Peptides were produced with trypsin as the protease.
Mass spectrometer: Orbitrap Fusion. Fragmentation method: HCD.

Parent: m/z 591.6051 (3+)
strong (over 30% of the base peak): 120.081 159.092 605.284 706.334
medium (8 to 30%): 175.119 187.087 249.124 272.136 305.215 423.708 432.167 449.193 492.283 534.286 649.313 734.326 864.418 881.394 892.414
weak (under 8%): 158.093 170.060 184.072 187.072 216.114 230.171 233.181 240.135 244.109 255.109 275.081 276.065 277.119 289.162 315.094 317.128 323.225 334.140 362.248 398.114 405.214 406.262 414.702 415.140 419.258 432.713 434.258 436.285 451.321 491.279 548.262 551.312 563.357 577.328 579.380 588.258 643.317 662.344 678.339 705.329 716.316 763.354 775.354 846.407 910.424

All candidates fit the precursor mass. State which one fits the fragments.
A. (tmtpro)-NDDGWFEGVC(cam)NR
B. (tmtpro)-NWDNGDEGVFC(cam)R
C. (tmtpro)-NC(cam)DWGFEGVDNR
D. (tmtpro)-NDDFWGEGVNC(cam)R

Answer: A

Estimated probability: 99%
Peaks accounted for: 159.092: imm(W); 120.081: imm(F); 706.334: b4; 605.284: y5; 734.326: y6; 649.313: b3; 864.418: a5; 449.193: y3; 175.119: y1; 881.394: y7; 534.286: b2; 892.414: b5; 432.167: y3-NH3; 249.124: internal FE-CO; 305.215: tag ion; 272.136: y2-NH3; 277.119: internal FE; 419.258: b1; 289.162: y2; 334.140: internal FEG; 716.316: y6-H2O; 275.081: internal C(cam)N; 158.093: y1-NH3; 548.262: y4; 588.258: y5-NH3; 187.072: internal EG; 216.114: internal GW-CO; 678.339: a4; 244.109: internal GW; 317.128: internal GVC(cam)